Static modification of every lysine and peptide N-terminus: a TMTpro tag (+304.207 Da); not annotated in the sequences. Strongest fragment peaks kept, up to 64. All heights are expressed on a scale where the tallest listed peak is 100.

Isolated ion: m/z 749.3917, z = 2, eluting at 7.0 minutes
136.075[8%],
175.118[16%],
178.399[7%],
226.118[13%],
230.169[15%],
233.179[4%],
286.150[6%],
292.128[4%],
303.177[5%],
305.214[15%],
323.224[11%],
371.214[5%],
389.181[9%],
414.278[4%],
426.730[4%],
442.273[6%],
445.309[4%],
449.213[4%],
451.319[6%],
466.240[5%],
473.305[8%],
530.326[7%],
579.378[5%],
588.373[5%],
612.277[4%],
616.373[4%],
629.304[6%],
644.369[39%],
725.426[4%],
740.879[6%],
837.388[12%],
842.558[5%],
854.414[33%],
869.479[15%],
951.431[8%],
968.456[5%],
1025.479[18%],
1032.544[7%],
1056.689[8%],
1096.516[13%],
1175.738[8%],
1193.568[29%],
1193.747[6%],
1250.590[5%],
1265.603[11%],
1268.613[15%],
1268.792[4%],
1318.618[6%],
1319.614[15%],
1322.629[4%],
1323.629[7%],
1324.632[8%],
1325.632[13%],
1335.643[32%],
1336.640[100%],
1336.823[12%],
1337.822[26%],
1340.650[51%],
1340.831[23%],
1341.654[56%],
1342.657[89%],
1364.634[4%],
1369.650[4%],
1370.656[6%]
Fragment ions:
immonium Y: 136.075
y1: 175.118
y2-NH3: 286.150
y2: 303.177
tag ion: 305.214
int(PQY): 389.181
a2: 445.309
y3-NH3: 449.213
y3: 466.240
b2: 473.305
b3: 530.326
y4-NH3: 612.277
a4: 616.373
y4: 629.304
b4: 644.369
prec-NH3^2: 740.879
y6-NH3: 837.388
y6: 854.414
b6: 869.479
y7-NH3: 951.431
y7: 968.456
y8: 1025.479
b7: 1032.544
y9: 1096.516
Ranking:
1) PAGNPQYYQR [99%]
Chemical formula: C61[13C]7H101N17[15N]2O19 | Calculated mass: 1496.7697 Da | Intensity explained: 28% | Cleavages seen: 8 of 9 | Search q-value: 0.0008 | From protein: Cytochrome B pre-mRNA-processing protein 6 (CBP6, P07253) | Residues: 129-138 | Species: Saccharomyces cerevisiae | Neutral mass: 1496.769 Da | Order not fixed by the main ion series: P5-Q6

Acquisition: Source organism: Saccharomyces cerevisiae. Recorded for this sample: strain: W303; material: cells; genotype: wild type; medium: YEPD (yeast extract, peptone, glucose); method: TMT isobaric labelling. The protease here was trypsin. The method of fragmentation was HCD.